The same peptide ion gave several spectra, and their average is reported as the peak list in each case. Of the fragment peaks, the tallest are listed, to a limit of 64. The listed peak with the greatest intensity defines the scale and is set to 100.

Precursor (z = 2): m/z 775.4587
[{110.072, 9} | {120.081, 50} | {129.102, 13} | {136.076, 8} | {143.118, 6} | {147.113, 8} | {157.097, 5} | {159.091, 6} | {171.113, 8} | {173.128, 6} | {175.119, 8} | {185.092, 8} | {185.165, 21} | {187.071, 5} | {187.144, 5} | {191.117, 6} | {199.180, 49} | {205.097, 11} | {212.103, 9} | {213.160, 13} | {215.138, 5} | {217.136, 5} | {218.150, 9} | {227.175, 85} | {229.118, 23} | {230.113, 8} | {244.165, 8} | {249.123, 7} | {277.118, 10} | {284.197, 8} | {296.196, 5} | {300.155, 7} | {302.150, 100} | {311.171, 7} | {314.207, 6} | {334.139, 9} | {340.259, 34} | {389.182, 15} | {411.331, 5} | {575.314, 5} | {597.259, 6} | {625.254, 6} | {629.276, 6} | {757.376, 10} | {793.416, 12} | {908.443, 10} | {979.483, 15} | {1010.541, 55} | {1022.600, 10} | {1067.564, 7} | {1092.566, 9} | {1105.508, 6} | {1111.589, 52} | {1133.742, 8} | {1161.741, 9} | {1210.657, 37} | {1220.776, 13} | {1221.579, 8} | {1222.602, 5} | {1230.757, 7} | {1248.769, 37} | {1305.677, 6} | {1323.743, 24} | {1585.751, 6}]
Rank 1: LLLVTPRPGTISPW (secure, 99%)
Mods: none; Chemical formula: C74H120N18O18; Cleavages seen: 7 of 13; Source protein: Phosphoribosylformylglycinamidine synthase (purL, P15254); Residues: 74-87; Taxon: Escherichia coli
Peaks accounted for:
205.097	y1
302.150	y2
389.182	y3
1010.541	y9
1111.589	y10
1210.657	y11
1323.743	y12
227.175	b2
340.259	b3
1161.741	b11
1248.769	b12
1230.757	b12-H2O
199.180	a2
1133.742	a11
1220.776	a12
157.097	internal-SP-CO
185.092	internal-SP
185.165	internal-LV-CO
187.144	internal-TI-CO
213.160	internal-LV
215.138	internal-TI
296.196	internal-LVT-H2O
314.207	internal-LVT
159.091	W immonium

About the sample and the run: The sample was taken from Escherichia coli. The experiment used HCD for fragmentation.